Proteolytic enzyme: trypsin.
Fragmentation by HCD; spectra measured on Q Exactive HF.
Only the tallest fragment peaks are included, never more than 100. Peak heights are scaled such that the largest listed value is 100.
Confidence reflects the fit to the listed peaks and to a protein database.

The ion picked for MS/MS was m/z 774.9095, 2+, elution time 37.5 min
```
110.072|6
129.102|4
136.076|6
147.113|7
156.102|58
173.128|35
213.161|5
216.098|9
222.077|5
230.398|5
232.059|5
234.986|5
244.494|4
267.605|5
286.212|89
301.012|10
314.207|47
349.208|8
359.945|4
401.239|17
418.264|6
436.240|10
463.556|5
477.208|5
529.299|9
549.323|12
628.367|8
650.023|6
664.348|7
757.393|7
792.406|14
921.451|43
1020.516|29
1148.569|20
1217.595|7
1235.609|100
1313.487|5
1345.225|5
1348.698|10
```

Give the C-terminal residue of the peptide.
K = lysine.

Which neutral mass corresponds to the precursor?
Applying (m/z − 1.00728) × 2 yields 1547.804 Da.

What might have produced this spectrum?
K[+72.0211]LSQVEQDLSTTK - 90%

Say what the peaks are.
129.102: y1-H2O+
147.113: y1+
173.128: a1+
216.098: internal-SQ
286.212: a2+
314.207: b2+
349.208: y3+
401.239: b3+
436.240: y4+
529.299: b4+
549.323: y5+
628.367: b5+
664.348: y6+
792.406: y7+
921.451: y8+
1020.516: y9+
1148.569: y10+
1217.595: y11-H2O+
1235.609: y11+
1348.698: y12+

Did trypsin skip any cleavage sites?
None present.